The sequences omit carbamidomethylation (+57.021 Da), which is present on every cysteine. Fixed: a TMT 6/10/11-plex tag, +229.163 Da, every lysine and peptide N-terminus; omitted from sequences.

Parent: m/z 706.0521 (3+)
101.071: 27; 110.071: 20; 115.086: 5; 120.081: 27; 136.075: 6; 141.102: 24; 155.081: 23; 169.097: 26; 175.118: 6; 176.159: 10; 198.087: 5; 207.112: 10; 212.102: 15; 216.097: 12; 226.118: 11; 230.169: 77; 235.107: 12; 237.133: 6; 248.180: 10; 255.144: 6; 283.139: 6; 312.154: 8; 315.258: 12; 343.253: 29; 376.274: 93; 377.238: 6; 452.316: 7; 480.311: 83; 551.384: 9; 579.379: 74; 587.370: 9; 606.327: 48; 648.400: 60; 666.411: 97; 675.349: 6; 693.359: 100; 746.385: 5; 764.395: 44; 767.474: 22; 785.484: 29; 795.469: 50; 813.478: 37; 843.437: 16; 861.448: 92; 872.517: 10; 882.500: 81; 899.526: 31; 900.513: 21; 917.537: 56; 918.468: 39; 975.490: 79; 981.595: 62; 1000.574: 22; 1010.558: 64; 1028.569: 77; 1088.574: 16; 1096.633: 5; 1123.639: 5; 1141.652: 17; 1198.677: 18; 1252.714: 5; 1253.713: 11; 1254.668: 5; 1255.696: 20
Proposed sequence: IHVSFSQLGGPASDDK
How sure: confident
Not ruled out: none close
Molecular formula: C88[13C]8H152N22[15N]2O29
Calculated monoisotopic mass: 2115.1366 Da
Bond coverage: 14 of 15
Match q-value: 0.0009
From protein: Tudor domain-containing protein (NEMVEDRAFT_v1g246510, A7SP53)
Order not shown by the fragments: none
Annotated peaks:
m/z 101.071: Q immonium
m/z 110.071: H immonium
m/z 120.081: F immonium
m/z 141.102: int(PA-CO)
m/z 155.081: int(GP)
m/z 169.097: int(PA)
m/z 198.087: int(SQ-H2O)
m/z 207.112: int(SF-CO)
m/z 212.102: int(GGP)
m/z 216.097: int(SQ)
m/z 226.118: int(GPA)
m/z 230.169: cleaved tag
m/z 235.107: int(SF)
m/z 237.133: int(HV)
m/z 283.139: int(GGPA)
m/z 315.258: a1
m/z 343.253: b1
m/z 376.274: y1
m/z 452.316: a2
m/z 480.311: b2
m/z 551.384: a3
m/z 579.379: b3
m/z 606.327: y3
m/z 648.400: b4-H2O
m/z 666.411: b4
m/z 675.349: y4-H2O
m/z 693.359: y4
m/z 746.385: y5-H2O
m/z 764.395: y5
m/z 785.484: a5
m/z 795.469: b5-H2O
m/z 813.478: b5
m/z 843.437: y6-H2O
m/z 861.448: y6
m/z 872.517: a6
m/z 882.500: b6-H2O
m/z 900.513: b6
m/z 918.468: y7
m/z 975.490: y8
m/z 1000.574: a7
m/z 1010.558: b7-H2O
m/z 1028.569: b7
m/z 1088.574: y9
m/z 1123.639: b8-H2O
m/z 1141.652: b8
m/z 1198.677: b9
m/z 1255.696: b10

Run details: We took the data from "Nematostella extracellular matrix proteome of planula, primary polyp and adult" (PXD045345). Source organism: Nematostella vectensis. The sample: material: decellularized mesoglea (extracellular matrix). Digestion was done with trypsin. Analysis was carried out on Q Exactive.